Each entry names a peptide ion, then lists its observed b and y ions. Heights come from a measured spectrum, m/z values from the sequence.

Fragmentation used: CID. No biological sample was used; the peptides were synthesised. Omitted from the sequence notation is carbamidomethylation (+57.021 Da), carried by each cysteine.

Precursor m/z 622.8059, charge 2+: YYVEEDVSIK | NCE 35
260.197		0.015 y2+
281.166		0.002 y5++
327.134		0.369 b2+
347.229		0.082 y3+
410.208		0.006 y7++
426.202		0.098 b3+
446.297		0.043 y4+
459.743		0.039 y8++
541.274		0.035 y9++
555.245		0.090 b4+
561.324		0.089 y5+
684.288		0.028 b5+
690.367		0.193 y6+
799.314		0.040 b6+
819.409		0.484 y7+
898.383		0.051 b7+
918.478		1.000 y8+
985.415		0.013 b8+
1081.541		0.050 y9+
1098.499		0.029 b9+

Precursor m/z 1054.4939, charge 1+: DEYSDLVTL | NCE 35
332.218		0.001 y3+
408.140		0.017 b3+
445.302		0.006 y4+
495.172		0.013 b4+
560.329		0.014 y5+
610.199		0.025 b5+
647.361		0.016 y6+
723.283		0.224 b6+
810.424		0.020 y7+
822.352		1.000 b7+
923.399		0.415 b8+
939.467		0.001 y8+

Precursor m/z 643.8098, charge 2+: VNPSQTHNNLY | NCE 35
182.081		0.001 y1+
214.119		0.041 b2+
295.165		0.016 y2+
311.171		0.001 b3+
330.659		0.001 y5++
381.182		0.002 y6++
398.203		0.004 b4+
409.208		0.003 y3+
439.709		0.001 b8++
445.212		0.001 y7++
488.728		0.021 y8++
496.731		0.025 b9++
523.251		0.007 y4+
526.262		0.012 b5+
537.254		1.000 y9++
553.273		0.542 b10++
594.276		0.037 y10++
627.310		0.009 b6+
660.310		0.016 y5+
761.358		0.044 y6+
764.369		0.009 b7+
878.411		0.008 b8+
889.416		0.012 y7+
976.448		0.017 y8+
992.454		0.026 b9+
1073.501		0.224 y9+
1105.538		0.014 b10+
1187.544		0.001 y10+

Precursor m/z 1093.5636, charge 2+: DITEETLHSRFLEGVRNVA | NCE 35
330.166		0.002 b3+
459.209		0.024 b4+
459.267		0.024 y4+
558.336		0.007 y5+
588.251		0.004 b5+
591.791		0.013 b10++
615.357		0.252 y6+
624.346		0.010 y11++
665.325		0.015 b11++
689.299		0.011 b6+
692.876		0.025 y12++
721.867		0.012 b12++
744.400		0.021 y7+
749.418		0.018 y13++
786.389		0.020 b13++
799.942		0.142 y14++
802.383		0.012 b7+
814.899		0.045 b14++
857.484		0.037 y8+
864.434		0.217 b15++
864.463		0.217 y15++
928.984		0.064 y16++
939.442		0.031 b8+
942.484		0.134 b16++
979.508		0.054 y17++
999.506		0.122 b17++
1004.552		0.105 y9+
1026.474		0.107 b9+
1036.050		1.000 y18++
1049.040		0.113 b18++
1160.653		0.015 y10+
1182.575		0.032 b10+
1247.686		0.027 y11+
1329.643		0.021 b11+
1384.744		0.018 y12+
1442.727		0.028 b12+
1571.770		0.216 b13+
1598.876		0.001 y14+
1628.792		0.004 b14+
1727.860		0.022 b15+
1727.919		0.022 y15+
1856.961		0.004 y16+

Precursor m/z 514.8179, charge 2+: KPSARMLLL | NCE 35
192.616		0.003 b4++
226.155		0.076 b2+
245.186		0.038 y2+
313.187		0.008 b3+
323.209		0.002 y5++
336.187		0.008 b6++
358.270		0.017 y3+
384.224		0.066 b4+
392.729		0.107 b7++
402.244		0.027 y7++
449.271		1.000 b8++
450.770		0.416 y8++
489.311		0.006 y4+
540.325		0.011 b5+
645.412		0.018 y5+
671.366		0.011 b6+
716.449		0.036 y6+
784.450		0.050 b7+
803.481		0.212 y7+
897.534		0.046 b8+
900.534		0.654 y8+

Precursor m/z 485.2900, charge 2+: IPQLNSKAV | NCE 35
189.123		0.037 y2+
211.144		0.025 b2+
259.650		0.001 y5++
316.192		0.001 y6++
317.218		0.010 y3+
339.203		0.031 b3+
380.222		0.024 y7++
391.232		0.006 b7++
404.250		0.026 y4+
426.751		0.077 b8++
428.748		1.000 y8++
452.287		0.029 b4+
518.293		0.053 y5+
566.330		0.015 b5+
631.377		0.065 y6+
653.362		0.011 b6+
759.436		0.072 y7+
781.457		0.065 b7+
852.494		0.016 b8+
856.489		0.042 y8+